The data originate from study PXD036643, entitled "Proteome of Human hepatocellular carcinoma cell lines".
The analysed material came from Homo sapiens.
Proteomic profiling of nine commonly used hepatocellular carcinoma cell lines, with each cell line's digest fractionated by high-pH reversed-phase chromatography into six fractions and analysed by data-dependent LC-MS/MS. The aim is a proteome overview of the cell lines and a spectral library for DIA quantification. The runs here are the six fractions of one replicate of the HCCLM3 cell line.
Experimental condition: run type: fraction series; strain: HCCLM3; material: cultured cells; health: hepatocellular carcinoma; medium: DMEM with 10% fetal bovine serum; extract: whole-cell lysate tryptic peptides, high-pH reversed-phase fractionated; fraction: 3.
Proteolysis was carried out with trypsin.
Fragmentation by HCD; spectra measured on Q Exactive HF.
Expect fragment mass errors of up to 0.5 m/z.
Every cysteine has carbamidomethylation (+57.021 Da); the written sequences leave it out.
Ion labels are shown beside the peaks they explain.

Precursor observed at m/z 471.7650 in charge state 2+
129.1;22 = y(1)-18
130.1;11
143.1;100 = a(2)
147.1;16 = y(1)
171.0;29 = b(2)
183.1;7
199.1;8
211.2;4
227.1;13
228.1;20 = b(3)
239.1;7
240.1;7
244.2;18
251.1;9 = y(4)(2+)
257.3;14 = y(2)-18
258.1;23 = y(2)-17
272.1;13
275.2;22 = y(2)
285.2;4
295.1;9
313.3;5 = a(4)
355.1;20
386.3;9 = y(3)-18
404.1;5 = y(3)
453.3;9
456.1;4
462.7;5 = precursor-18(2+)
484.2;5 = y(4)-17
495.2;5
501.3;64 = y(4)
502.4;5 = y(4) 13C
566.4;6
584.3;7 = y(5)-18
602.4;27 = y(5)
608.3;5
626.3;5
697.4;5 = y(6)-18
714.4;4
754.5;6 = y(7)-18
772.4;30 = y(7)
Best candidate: GLGLTPEQK
Est. probability: 0.99
PTMs: none
Molecular formula: C41H71N11O14
Theoretical neutral mass: 941.5182 Da
Precursor mass error: -2.9 ppm
Measured neutral mass: 941.515 Da